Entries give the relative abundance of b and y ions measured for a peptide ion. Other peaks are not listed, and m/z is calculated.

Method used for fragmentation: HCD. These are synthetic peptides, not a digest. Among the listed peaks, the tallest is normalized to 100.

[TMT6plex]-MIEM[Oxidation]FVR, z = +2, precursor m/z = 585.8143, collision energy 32
<pre>
175.119 100% [y1]
274.187 6% [y2]
361.211 34% [b1]
421.256 7% [y3]
474.295 26% [b2]
568.291 14% [y4]
603.337 58% [b3]
697.334 7% [y5]
750.373 35% [b4]
810.418 14% [y6]
897.441 36% [b5]
996.510 17% [b6]
</pre>

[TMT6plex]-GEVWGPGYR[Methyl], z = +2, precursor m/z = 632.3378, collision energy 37
<pre>
189.135 100% [y1]
287.192 20% [b1]
352.198 4% [y2]
409.219 2% [y3]
416.234 87% [b2]
489.246 14% [y8^2]
506.272 14% [y4]
515.303 65% [b3]
563.294 23% [y5]
701.382 28% [b4]
749.373 17% [y6]
758.403 44% [b5]
848.441 14% [y7]
855.456 1% [b6]
912.478 22% [b7]
977.484 4% [y8]
1075.541 7% [b8]
</pre>

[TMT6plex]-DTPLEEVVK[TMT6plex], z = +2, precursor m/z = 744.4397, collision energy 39
<pre>
345.197 100% [b1]
376.276 91% [y1]
446.245 70% [b2]
475.344 50% [y2]
521.821 2% [y7^2]
543.298 3% [b3]
574.413 30% [y3]
656.382 17% [b4]
703.455 25% [y4]
785.424 28% [b5]
832.498 16% [y5]
914.467 40% [b6]
945.582 6% [y6]
1013.535 24% [b7]
1042.635 35% [y7]
1112.604 13% [b8]
1143.682 11% [y8]
</pre>

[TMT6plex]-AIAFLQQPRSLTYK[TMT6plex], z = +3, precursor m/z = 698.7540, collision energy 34
<pre>
301.207 100% [b1]
376.276 60% [y1]
414.291 70% [b2]
485.328 60% [b3]
539.339 40% [y2]
547.332 40% [y7^2]
611.361 20% [y8^2]
627.880 30% [b9^2]
632.397 80% [b4]
640.387 50% [y3]
671.396 20% [b10^2]
675.391 20% [y9^2]
731.933 20% [y10^2]
745.481 50% [b5]
753.471 10% [y4]
805.467 40% [y11^2]
840.503 30% [y5]
840.985 70% [y12^2]
859.993 10% [b13^2]
873.540 30% [b6]
897.527 60% [y13^2]
1001.598 30% [b7]
</pre>

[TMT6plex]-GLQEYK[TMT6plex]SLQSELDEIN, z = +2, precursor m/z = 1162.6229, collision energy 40
<pre>
133.061 19% [y1]
246.145 8% [y2]
287.192 79% [b1]
400.276 69% [b2]
528.334 68% [b3]
657.377 100% [b4]
689.411 50% [b8^2]
753.440 93% [b9^2]
796.956 52% [b10^2]
820.440 45% [b5]
861.477 66% [b11^2]
918.019 11% [b12^2]
975.533 91% [b13^2]
1040.054 12% [b14^2]
1177.698 11% [b6]
1264.730 9% [b7]
</pre>

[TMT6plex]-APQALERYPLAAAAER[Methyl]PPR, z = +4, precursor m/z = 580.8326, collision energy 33
<pre>
175.119 2% [y1]
270.174 62% [y4^2]
272.172 4% [y2]
301.207 4% [b1]
369.224 4% [y3]
388.228 11% [y11^3]
441.251 10% [y8^2]
442.582 7% [y12^3]
476.770 9% [y9^2]
494.616 3% [y13^3]
498.295 24% [b7^2]
526.319 2% [b3]
575.325 7% [y15^3]
579.827 32% [b8^2]
581.838 100% [y11^2]
597.356 4% [b4]
651.369 4% [b16^3]
663.370 43% [y12^2]
674.041 5% [y18^3]
684.896 37% [b10^2]
710.440 8% [b5]
716.071 7% [b18^3]
720.414 45% [b11^2]
755.933 32% [b12^2]
791.451 21% [b13^2]
826.970 9% [b14^2]
839.482 14% [b6]
891.491 16% [b15^2]
</pre>

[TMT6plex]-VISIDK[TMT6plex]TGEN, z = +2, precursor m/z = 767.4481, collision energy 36
<pre>
133.061 2% [y1]
329.239 100% [b1]
442.323 53% [b2]
529.355 31% [b3]
557.865 25% [b6^2]
608.389 17% [b7^2]
636.900 20% [b8^2]
642.439 14% [b4]
701.421 58% [b9^2]
757.466 71% [b5]
777.430 52% [y5]
892.457 16% [y6]
1005.541 7% [y7]
1092.573 27% [y8]
1205.657 26% [y9]
</pre>

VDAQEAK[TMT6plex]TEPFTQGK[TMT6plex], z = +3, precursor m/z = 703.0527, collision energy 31
<pre>
215.103 10% [b2]
286.140 2% [b3]
331.705 2% [y4^2]
376.276 13% [y1]
414.198 3% [b4]
433.297 35% [y2]
453.766 35% [y6^2]
486.272 4% [b7^2]
536.795 7% [b8^2]
543.241 2% [b5]
561.356 29% [y3]
601.317 8% [b9^2]
649.843 3% [b10^2]
662.403 35% [y4]
747.440 10% [y9^2]
782.959 14% [y10^2]
809.472 13% [y5]
847.480 16% [y11^2]
906.525 100% [y6]
971.536 4% [b7]
1004.541 3% [y14^2]
1035.567 4% [y7]
1072.584 3% [b8]
1136.615 11% [y8]
1201.626 32% [b9]
</pre>

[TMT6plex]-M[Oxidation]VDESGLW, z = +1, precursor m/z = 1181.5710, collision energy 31
<pre>
205.097 7% [y1]
318.181 5% [y2]
377.206 91% [b1]
476.274 38% [b2]
591.301 100% [b3]
720.344 65% [b4]
805.373 2% [y7]
807.376 49% [b5]
864.397 89% [b6]
977.481 95% [b7]
</pre>

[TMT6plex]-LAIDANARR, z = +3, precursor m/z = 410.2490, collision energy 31
<pre>
175.119 11% [y1]
201.632 3% [y3^2]
258.654 2% [y4^2]
294.172 100% [y5^2]
331.220 1% [y2]
343.254 8% [b1]
351.686 2% [y6^2]
402.257 2% [y3]
408.228 2% [y7^2]
414.291 27% [b2]
443.746 7% [y8^2]
527.375 9% [b3]
527.814 6% [b8^2]
587.337 2% [y5]
642.402 43% [b4]
713.440 3% [b5]
</pre>

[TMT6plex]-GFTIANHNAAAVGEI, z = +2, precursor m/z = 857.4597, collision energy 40
<pre>
132.102 2% [y1]
287.192 5% [b1]
318.166 2% [y3]
434.260 8% [b2]
485.769 47% [b7^2]
535.308 23% [b3]
542.790 100% [b8^2]
578.309 73% [b9^2]
613.828 26% [b10^2]
640.833 4% [y13^2]
648.392 28% [b4]
719.429 37% [b5]
833.472 82% [b6]
970.531 4% [b7]
</pre>

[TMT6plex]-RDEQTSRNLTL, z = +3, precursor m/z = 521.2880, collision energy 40
<pre>
132.102 42% [y1]
193.639 12% [b1^2]
233.150 37% [y2]
251.153 100% [b2^2]
315.674 53% [b3^2]
379.703 16% [b4^2]
430.227 14% [b5^2]
473.743 16% [b6^2]
501.298 14% [b2]
531.283 16% [y9^2]
551.794 16% [b7^2]
608.815 19% [b8^2]
616.378 14% [y5]
630.341 28% [b3]
665.357 7% [b9^2]
804.457 21% [y7]
932.516 12% [y8]
1061.559 9% [y9]
</pre>

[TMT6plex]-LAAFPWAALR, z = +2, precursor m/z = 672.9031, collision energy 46
<pre>
175.119 87% [y1]
288.203 9% [y2]
343.254 49% [b1]
359.240 8% [y3]
414.291 59% [b2]
430.277 9% [y4]
485.328 93% [b3]
616.357 4% [y5]
632.397 100% [b4]
713.409 23% [y6]
729.450 2% [b5]
860.478 6% [y7]
915.529 7% [b6]
931.515 6% [y8]
986.566 3% [b7]
1002.552 12% [y9]
</pre>

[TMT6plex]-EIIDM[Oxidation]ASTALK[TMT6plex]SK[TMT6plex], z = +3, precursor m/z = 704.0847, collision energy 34
<pre>
359.213 60% [b1]
376.276 49% [y1]
410.786 18% [y3^2]
463.308 57% [y2]
467.328 25% [y4^2]
472.297 43% [b2]
502.847 35% [y5^2]
553.371 32% [y6^2]
585.381 29% [b3]
596.887 26% [y7^2]
632.405 34% [y8^2]
700.408 100% [b4]
705.923 66% [y9^2]
763.437 21% [y10^2]
819.979 25% [y11^2]
820.566 15% [y3]
824.473 14% [b11^2]
876.521 13% [y12^2]
933.650 11% [y4]
1004.687 9% [y5]
</pre>